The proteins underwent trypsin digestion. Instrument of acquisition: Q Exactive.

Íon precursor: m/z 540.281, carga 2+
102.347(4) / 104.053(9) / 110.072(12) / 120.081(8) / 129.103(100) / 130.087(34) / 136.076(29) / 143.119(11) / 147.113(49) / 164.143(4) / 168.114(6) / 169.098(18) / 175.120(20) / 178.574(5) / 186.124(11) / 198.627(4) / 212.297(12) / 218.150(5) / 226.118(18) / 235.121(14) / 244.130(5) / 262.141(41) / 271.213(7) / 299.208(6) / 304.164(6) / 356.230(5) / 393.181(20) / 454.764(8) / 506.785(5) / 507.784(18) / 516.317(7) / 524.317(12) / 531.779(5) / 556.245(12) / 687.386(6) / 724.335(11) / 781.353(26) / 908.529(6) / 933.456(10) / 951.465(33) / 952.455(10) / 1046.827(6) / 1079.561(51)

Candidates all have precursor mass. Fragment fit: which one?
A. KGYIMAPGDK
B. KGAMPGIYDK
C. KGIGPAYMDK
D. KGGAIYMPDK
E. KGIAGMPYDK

C

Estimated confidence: high
Matched peaks:
- y(1), 147.11
- y(2), 262.14
- y(3), 393.18
- y(4), 556.25
- y(6), 724.34
- y(7), 781.35
- y(9), 951.47
- b(2), 186.12
- b(3), 299.21
- b(4), 356.23
- b(6), 524.32
- b(7), 687.39
- b(9), 933.46
- y(1)-H2O, 129.10
- y(1)-NH3, 130.09
- y(2)-H2O, 244.13
- b(2)-H2O, 168.11
- b(2)-NH3, 169.10
- a(3), 271.21
- parent, 1079.56
- GPA internal, 226.12
- immonium M, 104.05
- immonium Y, 136.08